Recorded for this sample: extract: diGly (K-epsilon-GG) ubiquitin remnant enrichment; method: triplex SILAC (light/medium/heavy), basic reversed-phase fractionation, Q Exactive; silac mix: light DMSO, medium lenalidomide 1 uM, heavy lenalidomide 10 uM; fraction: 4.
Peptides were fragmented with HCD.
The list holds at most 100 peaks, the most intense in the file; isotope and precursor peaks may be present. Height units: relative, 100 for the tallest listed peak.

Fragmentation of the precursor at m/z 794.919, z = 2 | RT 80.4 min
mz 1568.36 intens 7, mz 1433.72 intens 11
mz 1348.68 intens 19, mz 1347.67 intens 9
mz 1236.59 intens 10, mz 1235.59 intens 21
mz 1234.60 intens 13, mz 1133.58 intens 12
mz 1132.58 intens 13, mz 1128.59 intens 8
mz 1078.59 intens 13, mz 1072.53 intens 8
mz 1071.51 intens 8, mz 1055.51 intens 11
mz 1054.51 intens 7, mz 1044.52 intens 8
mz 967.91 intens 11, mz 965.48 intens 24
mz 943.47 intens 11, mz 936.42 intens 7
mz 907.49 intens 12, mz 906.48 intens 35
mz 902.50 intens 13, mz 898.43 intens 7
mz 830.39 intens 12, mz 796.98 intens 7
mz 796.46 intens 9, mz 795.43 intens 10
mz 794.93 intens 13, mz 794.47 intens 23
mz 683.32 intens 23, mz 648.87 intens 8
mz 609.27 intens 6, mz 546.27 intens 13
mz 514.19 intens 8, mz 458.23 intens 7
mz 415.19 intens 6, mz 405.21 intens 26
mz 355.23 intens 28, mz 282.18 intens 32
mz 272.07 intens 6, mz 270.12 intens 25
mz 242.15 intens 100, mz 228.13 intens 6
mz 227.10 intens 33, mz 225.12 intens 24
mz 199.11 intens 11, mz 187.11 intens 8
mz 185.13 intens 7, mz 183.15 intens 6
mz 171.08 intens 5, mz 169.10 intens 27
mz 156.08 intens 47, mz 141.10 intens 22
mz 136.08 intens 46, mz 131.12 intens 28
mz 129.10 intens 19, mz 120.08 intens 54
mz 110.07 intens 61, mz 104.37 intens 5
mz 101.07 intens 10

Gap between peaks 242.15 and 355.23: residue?
The gap amounts to 113.08; the matching residue is leucine or isoleucine (L/I) at residue mass 113.08.

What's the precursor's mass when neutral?
Computed: 1587.823 Da. Method: (m/z − 1.00728) × 2.

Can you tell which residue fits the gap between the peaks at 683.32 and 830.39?
Observed difference: 147.07. Matching residue: phenylalanine (F). Residue mass: 147.07.

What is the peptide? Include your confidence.
LQLYQLFHYLNH (prob. 0.99)

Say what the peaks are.
101.07 Q immonium | 110.07 H immonium | 120.08 F immonium | 136.08 Y immonium | 156.08 y1+ | 225.12 b2-NH3+ | 228.13 int LN | 242.15 b2+ | 270.12 y2+ | 355.23 b3+ | 405.21 int QLY | 546.27 y4+ | 683.32 y5+ | 830.39 y6+ | 943.47 y7+ | 1054.51 y8-NH3+ | 1071.51 y8+ | 1234.60 y9+ | 1347.67 y10+

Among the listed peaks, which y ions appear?
y1, y2, y4, y5, y6, y7, y8, y9 and y10.

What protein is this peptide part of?
Ketosamine-3-kinase (FN3KRP, Q9HA64), residues 277 to 288.

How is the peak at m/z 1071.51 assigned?
The peak at m/z 1071.51 is y8+: the last 8 residues (QLFHYLNH), charge 1+.